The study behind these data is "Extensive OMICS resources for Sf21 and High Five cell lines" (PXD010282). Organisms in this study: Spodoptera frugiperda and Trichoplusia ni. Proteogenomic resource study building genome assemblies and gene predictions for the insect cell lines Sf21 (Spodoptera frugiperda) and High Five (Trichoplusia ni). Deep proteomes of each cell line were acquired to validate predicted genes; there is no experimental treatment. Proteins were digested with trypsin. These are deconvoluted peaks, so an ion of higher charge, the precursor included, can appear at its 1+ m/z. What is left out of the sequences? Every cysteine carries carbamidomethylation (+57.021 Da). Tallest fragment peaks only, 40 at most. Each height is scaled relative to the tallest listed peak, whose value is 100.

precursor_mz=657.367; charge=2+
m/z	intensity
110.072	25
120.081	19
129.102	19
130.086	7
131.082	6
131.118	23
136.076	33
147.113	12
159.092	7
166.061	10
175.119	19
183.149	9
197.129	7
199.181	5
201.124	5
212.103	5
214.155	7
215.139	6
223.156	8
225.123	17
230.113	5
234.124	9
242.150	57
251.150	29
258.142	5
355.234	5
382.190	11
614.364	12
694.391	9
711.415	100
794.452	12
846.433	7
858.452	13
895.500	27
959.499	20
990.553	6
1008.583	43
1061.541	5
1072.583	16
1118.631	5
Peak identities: y6 at 711.415, b2 at 242.150, y9-CH4SO at 1008.583, y8-CH4SO at 895.500, y8 at 959.499, y1 at 175.119, b2-NH3 at 225.123, y9 at 1072.583, y7 at 858.452, y7-CH4SO at 794.452, y5 at 614.364, y6-NH3 at 694.391, a2 at 214.155, int(LT-H2O) at 197.129, int(LT) at 215.139, b3 at 355.234
Interpretation: IQLTM[+15.9949]PPQLTR (uncertain); alternatively LQLTM[+15.9949]PPQLTR (uncertain)
Mass alone cannot separate the I and L versions.